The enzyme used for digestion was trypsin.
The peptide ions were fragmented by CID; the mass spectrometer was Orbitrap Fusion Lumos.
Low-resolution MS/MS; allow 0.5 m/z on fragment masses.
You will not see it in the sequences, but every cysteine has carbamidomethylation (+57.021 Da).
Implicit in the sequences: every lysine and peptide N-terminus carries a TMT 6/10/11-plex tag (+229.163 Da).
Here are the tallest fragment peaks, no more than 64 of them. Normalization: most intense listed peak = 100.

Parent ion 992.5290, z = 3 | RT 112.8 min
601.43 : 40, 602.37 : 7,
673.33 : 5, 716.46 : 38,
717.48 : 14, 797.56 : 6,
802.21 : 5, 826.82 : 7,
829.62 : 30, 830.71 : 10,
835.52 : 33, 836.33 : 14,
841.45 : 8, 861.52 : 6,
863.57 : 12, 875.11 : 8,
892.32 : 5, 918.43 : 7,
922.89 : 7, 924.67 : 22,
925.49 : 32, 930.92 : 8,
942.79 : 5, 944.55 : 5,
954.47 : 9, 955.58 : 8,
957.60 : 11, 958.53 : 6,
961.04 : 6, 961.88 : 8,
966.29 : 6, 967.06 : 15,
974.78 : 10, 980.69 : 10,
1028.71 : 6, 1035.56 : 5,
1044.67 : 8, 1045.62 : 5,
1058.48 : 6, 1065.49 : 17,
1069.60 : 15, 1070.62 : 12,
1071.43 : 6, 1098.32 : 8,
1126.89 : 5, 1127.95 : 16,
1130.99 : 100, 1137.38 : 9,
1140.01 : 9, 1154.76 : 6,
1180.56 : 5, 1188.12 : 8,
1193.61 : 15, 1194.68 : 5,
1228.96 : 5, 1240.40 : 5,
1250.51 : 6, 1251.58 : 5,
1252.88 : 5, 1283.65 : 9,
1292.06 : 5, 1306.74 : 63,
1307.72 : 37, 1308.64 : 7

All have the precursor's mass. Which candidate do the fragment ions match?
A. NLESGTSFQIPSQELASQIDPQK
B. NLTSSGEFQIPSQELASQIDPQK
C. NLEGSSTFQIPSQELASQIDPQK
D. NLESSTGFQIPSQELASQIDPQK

The peptide is NLESSTGFQIPSQELASQIDPQK (D). Ion matches (b and y): 14 for A, 13 for B, 13 for C and 16 for D.

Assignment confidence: 0.99
Matched peaks: 1130.99 b19^2; 1306.74 b10; 601.43 y3; 716.46 y4; 1307.72 b10 13C; 835.52 y13^2; 829.62 y5; 1065.49 b8; 1193.61 b9; 717.48 y4 13C; 957.60 y6; 830.71 y5 13C; 1188.12 b20^2; 1044.67 y7; 918.43 b7; 602.37 y3 13C; 958.53 y6 13C; 861.52 b6; 1194.68 b9 13C; 1045.62 y7 13C; 673.33 b4